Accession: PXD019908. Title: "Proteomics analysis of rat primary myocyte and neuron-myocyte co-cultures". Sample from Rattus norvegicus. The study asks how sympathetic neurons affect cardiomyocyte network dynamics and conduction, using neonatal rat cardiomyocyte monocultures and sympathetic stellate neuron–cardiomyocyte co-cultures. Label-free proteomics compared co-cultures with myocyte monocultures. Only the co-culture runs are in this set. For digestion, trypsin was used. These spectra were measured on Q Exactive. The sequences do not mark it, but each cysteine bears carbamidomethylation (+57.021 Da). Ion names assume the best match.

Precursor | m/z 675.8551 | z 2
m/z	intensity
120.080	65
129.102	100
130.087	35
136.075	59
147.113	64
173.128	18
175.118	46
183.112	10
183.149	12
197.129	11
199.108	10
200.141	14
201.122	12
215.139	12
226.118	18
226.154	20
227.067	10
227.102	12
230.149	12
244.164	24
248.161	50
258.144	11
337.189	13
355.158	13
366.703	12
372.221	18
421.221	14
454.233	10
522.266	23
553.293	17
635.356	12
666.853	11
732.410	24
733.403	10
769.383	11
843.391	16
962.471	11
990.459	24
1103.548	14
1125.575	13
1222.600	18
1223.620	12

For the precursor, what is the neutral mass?
From (m/z − 1.00728) × 2 we get 1349.696 Da.

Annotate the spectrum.
147.113 y1 +K, 248.161 y2 +T, 769.383 y6, 1125.575 y9 +EQV, 1222.600 y10 +P, 226.154 b2 +KP, 843.391 b7, 990.459 b8 +F, 1103.548 b9 +I, 129.102 y1-H2O, 130.087 y1-NH3, 230.149 y2-H2O, 337.189 b3-H2O, 962.471 a8, 666.853 p-H2O++, 355.158 internal PEQ, 120.080 imm. F

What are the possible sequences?
1. KPEQVCTFITK	0.99